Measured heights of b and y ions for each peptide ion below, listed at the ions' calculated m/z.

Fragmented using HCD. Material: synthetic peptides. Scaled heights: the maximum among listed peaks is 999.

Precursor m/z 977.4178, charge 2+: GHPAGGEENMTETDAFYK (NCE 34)
  pk 147.113 221 [y1]
  pk 195.088 999 [b2]
  pk 310.176 393 [y2]
  pk 363.178 83 [b4]
  pk 457.245 130 [y3]
  pk 528.282 198 [y4]
  pk 541.222 106 [b11(2+)]
  pk 643.309 82 [y5]
  pk 744.356 150 [y6]
  pk 873.399 93 [y7]
  pk 880.378 300 [y16(2+)]
  pk 974.447 214 [y8]
  pk 980.389 65 [b10]
  pk 1105.487 74 [y9]
  pk 1219.530 76 [y10]
  pk 1348.573 135 [y11]
  pk 1591.658 237 [y14]
  pk 1662.695 74 [y15]
  pk 1759.748 227 [y16]

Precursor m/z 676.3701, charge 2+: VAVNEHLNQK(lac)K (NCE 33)
  pk 147.113 999 [y1]
  pk 171.113 15 [b2]
  pk 270.181 28 [b3]
  pk 382.208 27 [b7(2+)]
  pk 384.224 85 [b4]
  pk 439.230 50 [b8(2+)]
  pk 503.259 31 [b9(2+)]
  pk 650.326 62 [b6]
  pk 763.410 77 [b7]
  pk 877.453 47 [b8]
  pk 1005.511 40 [b9]
  pk 1205.627 94 [b10]

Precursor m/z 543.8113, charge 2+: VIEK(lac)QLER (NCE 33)
  pk 175.119 134 [y1]
  pk 213.160 134 [b2]
  pk 304.162 78 [y2]
  pk 342.202 16 [b3]
  pk 373.214 20 [y5(2+)]
  pk 417.246 78 [y3]
  pk 437.735 14 [y6(2+)]
  pk 494.277 22 [y7(2+)]
  pk 542.318 6 [b4]
  pk 545.304 167 [y4]
  pk 670.377 5 [b5]
  pk 745.420 280 [y5]
  pk 874.463 999 [y6]
  pk 987.547 144 [y7]

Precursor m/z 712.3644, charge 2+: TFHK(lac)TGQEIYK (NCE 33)
  pk 147.113 962 [y1]
  pk 310.176 728 [y2]
  pk 386.182 676 [b3]
  pk 586.298 218 [b4]
  pk 588.306 999 [y9(2+)]
  pk 661.841 142 [y10(2+)]
  pk 680.361 397 [y5]
  pk 737.383 277 [y6]
  pk 838.430 791 [y7]
  pk 872.426 207 [b7]
  pk 1001.469 350 [b8]
  pk 1038.547 559 [y8]
  pk 1114.553 186 [b9]
  pk 1175.605 271 [y9]

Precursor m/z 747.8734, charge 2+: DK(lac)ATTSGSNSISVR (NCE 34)
  pk 175.119 356 [y1]
  pk 274.187 35 [y2]
  pk 316.150 889 [b2]
  pk 361.219 178 [y3]
  pk 387.187 513 [b3]
  pk 474.303 34 [y4]
  pk 488.235 58 [b4]
  pk 561.336 48 [y5]
  pk 675.378 68 [y6]
  pk 762.410 116 [y7]
  pk 819.432 434 [y8]
  pk 906.464 748 [y9]
  pk 1007.512 719 [y10]
  pk 1108.559 913 [y11]
  pk 1179.596 999 [y12]

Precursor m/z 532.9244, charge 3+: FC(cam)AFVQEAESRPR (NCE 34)
  pk 175.119 64 [y1]
  pk 258.156 37 [y4(2+)]
  pk 272.172 91 [y2]
  pk 308.106 137 [b2]
  pk 358.196 52 [y6(2+)]
  pk 379.143 106 [b3]
  pk 422.717 19 [y7(2+)]
  pk 486.746 144 [y8(2+)]
  pk 515.305 64 [y4]
  pk 536.281 236 [y9(2+)]
  pk 609.815 415 [y10(2+)]
  pk 644.347 19 [y5]
  pk 645.333 999 [y11(2+)]
  pk 715.385 52 [y6]
  pk 725.349 397 [y12(2+)]
  pk 844.427 45 [y7]
  pk 972.486 49 [y8]
  pk 1071.554 24 [y9]
  pk 1218.623 6 [y10]

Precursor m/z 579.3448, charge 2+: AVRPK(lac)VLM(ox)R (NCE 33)
  pk 171.113 296 [b2]
  pk 175.119 999 [y1]
  pk 312.695 113 [b5(2+)]
  pk 327.214 462 [b3]
  pk 416.241 97 [y6(2+)]
  pk 624.383 201 [b5]
  pk 723.451 547 [b6]
  pk 831.476 331 [y6]
  pk 836.535 437 [b7]
  pk 983.571 156 [b8]

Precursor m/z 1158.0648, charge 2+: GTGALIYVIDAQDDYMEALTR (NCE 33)
  pk 159.076 49 [b2]
  pk 175.119 264 [y1]
  pk 216.098 80 [b3]
  pk 276.167 70 [y2]
  pk 287.135 392 [b4]
  pk 389.251 97 [y3]
  pk 400.219 503 [b5]
  pk 460.288 218 [y4]
  pk 513.303 396 [b6]
  pk 589.330 71 [y5]
  pk 676.366 76 [b7]
  pk 720.371 106 [y6]
  pk 775.435 86 [b8]
  pk 883.434 481 [y7]
  pk 998.461 504 [y8]
  pk 1113.488 214 [y9]
  pk 1241.547 248 [y10]
  pk 1312.584 839 [y11]
  pk 1427.611 999 [y12]
  pk 1540.695 998 [y13]
  pk 1639.763 810 [y14]
  pk 1802.827 811 [y15]
  pk 1915.911 187 [y16]